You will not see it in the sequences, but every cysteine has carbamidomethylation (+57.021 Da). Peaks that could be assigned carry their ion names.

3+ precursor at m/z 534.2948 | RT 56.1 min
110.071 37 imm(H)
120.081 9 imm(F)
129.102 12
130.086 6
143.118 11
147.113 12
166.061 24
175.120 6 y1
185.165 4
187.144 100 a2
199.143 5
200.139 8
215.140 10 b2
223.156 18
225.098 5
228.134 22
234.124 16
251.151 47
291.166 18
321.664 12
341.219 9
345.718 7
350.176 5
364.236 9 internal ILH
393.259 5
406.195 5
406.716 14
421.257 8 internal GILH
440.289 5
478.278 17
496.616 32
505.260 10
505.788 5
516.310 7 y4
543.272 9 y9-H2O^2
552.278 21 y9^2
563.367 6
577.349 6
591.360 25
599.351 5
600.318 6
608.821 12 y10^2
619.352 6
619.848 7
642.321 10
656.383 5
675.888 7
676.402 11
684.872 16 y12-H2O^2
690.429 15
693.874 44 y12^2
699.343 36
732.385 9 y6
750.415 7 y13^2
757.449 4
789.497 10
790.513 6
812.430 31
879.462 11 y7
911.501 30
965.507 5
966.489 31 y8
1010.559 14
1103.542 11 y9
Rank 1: TLGILHSFTN(+0.98)EVIR [very high]
Modifications: deamidation on N10; Formula: C72H117N19O22; Theoretical neutral mass: 1599.8621 Da; Share of listed intensity explained: 38%; Cleavages seen: 9 of 13; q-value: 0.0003; Neutral mass: 1599.863 Da

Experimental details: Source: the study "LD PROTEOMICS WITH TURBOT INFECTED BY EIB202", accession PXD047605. The biological source of the sample is Scophthalmus maximus. Sample conditions: material: liver lipid droplets; time: 48 hours post-injection; treatment: PBS injection (control). The sample was digested using trypsin. MS/MS on Q Exactive HF, fragmentation by HCD.